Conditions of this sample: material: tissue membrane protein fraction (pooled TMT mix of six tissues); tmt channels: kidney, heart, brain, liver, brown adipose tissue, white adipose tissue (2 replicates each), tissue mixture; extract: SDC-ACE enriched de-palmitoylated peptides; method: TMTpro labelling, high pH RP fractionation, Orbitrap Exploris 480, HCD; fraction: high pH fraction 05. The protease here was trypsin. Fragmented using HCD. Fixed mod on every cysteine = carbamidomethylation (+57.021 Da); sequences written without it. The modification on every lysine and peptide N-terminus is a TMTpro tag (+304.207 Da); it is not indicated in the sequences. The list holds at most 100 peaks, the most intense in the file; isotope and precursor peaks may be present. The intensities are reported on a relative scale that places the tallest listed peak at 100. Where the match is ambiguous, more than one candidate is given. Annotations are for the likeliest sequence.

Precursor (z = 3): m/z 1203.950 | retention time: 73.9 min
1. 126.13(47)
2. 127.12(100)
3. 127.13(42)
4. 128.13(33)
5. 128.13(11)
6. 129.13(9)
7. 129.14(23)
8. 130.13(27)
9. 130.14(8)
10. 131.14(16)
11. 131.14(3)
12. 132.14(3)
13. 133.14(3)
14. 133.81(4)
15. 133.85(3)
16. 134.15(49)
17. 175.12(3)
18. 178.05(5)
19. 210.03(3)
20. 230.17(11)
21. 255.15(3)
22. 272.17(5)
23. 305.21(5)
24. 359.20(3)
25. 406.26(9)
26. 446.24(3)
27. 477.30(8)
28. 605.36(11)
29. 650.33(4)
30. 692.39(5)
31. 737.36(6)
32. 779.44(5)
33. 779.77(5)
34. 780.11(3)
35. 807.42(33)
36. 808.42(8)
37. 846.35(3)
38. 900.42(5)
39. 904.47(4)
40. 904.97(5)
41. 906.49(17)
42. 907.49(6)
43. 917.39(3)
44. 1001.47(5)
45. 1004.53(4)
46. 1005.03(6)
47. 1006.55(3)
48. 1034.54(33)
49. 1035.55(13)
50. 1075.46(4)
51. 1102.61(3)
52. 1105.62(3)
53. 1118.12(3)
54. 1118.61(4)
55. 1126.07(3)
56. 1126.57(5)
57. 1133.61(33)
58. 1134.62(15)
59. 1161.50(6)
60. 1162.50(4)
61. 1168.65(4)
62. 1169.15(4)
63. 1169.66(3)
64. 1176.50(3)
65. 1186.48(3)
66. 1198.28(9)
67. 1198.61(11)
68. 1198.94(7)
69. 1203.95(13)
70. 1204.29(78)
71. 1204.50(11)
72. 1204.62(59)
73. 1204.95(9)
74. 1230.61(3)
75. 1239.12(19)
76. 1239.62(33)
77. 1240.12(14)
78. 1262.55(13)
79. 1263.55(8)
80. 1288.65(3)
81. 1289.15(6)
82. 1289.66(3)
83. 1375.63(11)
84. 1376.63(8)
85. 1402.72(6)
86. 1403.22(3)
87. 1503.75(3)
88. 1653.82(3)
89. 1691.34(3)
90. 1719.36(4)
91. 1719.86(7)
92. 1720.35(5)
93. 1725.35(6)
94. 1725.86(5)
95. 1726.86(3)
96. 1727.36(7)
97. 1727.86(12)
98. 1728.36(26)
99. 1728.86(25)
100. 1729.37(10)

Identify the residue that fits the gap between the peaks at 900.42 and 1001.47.
Here the gap is 101.05, a match for threonine (T) with its residue mass of 101.05.

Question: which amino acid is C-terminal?
Arginine (R).

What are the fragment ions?
175.12 -> y1; 272.17 -> y2; 359.20 -> y3; 446.24 -> y4; 650.33 -> y6; 737.36 -> y7; 900.42 -> y8; 1001.47 -> y9; 1161.50 -> y10; 1262.55 -> y11; 1375.63 -> y12; 904.47 -> y13²⁺; 1004.53 -> y15²⁺; 1126.07 -> y17²⁺; 1239.12 -> y19²⁺; 1288.65 -> y20²⁺; 406.26 -> b1; 477.30 -> b2; 605.36 -> b3; 692.39 -> b4; 807.42 -> b5; 906.49 -> b6; 1034.54 -> b7; 1133.61 -> b8; 1118.12 -> b15²⁺; 255.15 -> y2-NH3; 1230.61 -> y19-NH3²⁺; 1006.55 -> a7; 1105.62 -> a8; 1198.28 -> precursor-NH3³⁺; 1203.95 -> precursor³⁺; 305.21 -> cleaved tag; 126.13 -> reporter; 127.12 -> reporter; 127.13 -> reporter; 128.13 -> reporter; 128.13 -> reporter; 129.13 -> reporter; 129.14 -> reporter; 130.13 -> reporter; 130.14 -> reporter; 131.14 -> reporter; 131.14 -> reporter; 132.14 -> reporter; 133.14 -> reporter; 134.15 -> reporter; 808.42 -> b5 M+1; 904.97 -> y13²⁺ M+1; 907.49 -> b6 M+1; 1005.03 -> y15²⁺ M+1; 1035.55 -> b7 M+1; 1118.61 -> b15²⁺ M+1; 1126.57 -> y17²⁺ M+1; 1134.62 -> b8 M+1; 1162.50 -> y10 M+1; 1198.61 -> precursor-NH3³⁺ M+1; 1198.94 -> precursor-NH3³⁺ M+2; 1239.62 -> y19²⁺ M+1; 1240.12 -> y19²⁺ M+2; 1263.55 -> y11 M+1; 1289.15 -> y20²⁺ M+1; 1289.66 -> y20²⁺ M+2; 1376.63 -> y12 M+1

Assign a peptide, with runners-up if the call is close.
1) TAQSDVQVPENESIKLTCTYSGFSSPR - 0.99

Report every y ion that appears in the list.
y1, y2, y3, y4, y6, y7, y8, y9, y10, y11, y12, y13, y15, y17, y19 and y20.

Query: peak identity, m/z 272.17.
Peak m/z 272.17 -> y2: the last 2 residues (PR), charge 1+.

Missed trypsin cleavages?
Total missed: 1 (after K15).

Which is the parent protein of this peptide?
Junctional adhesion molecule A (F11r, O88792, Mus musculus), residues 32 to 58.